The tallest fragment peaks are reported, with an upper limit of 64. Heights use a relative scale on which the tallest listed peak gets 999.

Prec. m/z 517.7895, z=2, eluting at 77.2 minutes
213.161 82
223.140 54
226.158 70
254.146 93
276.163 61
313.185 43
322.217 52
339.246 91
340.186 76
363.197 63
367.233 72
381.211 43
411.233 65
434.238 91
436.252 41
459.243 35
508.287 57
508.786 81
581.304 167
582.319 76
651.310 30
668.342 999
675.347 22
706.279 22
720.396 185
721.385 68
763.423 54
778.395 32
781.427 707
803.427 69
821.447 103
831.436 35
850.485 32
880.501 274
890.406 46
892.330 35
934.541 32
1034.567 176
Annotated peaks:
276.16  y2 +TR
363.20  y3 +S
434.24  y4 +A
581.30  y5 +F
668.34  y6 +S
781.43  y7 +L
880.50  y8 +V
254.15  b3 +GPV
367.23  b4 +L
651.31  y6-NH3
763.42  y7-H2O
436.25  b5-H2O
226.16  a3
508.79  precursor-H2O 2+
1034.57  precursor
213.16  internal-VL
Best candidate: GPVLSFASTR
Probability correct: 0.99
Modifications: none | Monoisotopic mass: 1033.5556 Da | Error: +8.5 ppm | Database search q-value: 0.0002 | Measured neutral mass: 1033.564 Da | Residues whose order the peaks leave open: G1-P2, T9-R10

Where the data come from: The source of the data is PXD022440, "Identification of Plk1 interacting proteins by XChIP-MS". The sample material stems from Xenopus laevis. Recorded for this sample: material: chromatin immunoprecipitate from sperm nuclei replicated in egg extract; extract: formaldehyde cross-linked chromatin immunoprecipitation, in-gel tryptic digest. Protein cleavage by trypsin. The instrument used was TripleTOF 4600.